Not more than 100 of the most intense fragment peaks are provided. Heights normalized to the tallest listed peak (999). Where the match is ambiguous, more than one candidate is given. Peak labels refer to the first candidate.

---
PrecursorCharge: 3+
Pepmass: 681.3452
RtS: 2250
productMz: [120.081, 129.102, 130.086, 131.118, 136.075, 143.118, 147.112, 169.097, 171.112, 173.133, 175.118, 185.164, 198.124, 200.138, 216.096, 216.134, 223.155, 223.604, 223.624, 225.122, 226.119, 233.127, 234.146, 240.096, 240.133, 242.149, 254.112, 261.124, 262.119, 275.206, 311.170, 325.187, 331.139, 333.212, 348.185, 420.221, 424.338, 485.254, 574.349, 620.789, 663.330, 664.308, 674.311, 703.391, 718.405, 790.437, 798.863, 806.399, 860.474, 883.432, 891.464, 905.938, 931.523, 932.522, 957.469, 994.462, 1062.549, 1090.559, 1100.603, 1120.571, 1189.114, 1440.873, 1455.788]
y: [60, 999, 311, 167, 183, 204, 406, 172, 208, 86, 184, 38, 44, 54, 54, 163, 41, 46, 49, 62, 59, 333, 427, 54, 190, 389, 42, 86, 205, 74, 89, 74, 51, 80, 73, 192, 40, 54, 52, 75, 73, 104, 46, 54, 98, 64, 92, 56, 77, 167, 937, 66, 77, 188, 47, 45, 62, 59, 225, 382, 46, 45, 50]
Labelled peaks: 129.102 -> y1-H2O, 130.086 -> y1-NH3, 147.112 -> y1, 198.124 -> b2-H2O, 216.134 -> b2, 234.146 -> y2, 333.212 -> y3, 574.349 -> y5, 620.789 -> b11 2+, 703.391 -> y6, 798.863 -> b14 2+, 806.399 -> y14 2+, 957.469 -> y17 2+, 1090.559 -> y9
Sequences that fit:
1. KSQSPSISHC[+57.0215]QVEQLVSK, 0.99
PTMs: carbamidomethylation on C10; Monoisotopic mass: 2041.0262 Da; Error: -6.1 ppm; Explained intensity: 31%; Backbone bonds with an ion: 11 of 17; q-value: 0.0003; Protein's organism: Mus musculus; Order not fixed by the main ion series: Q3-S4, P5-H9, C10-Q11

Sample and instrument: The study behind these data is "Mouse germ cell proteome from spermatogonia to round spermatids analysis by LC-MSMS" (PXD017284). The sample analysed here came from Mus musculus. The sample: material: male germ cells; fraction: fraction 4. The proteins were cleaved with trypsin. Instrument: Q Exactive HF, HCD.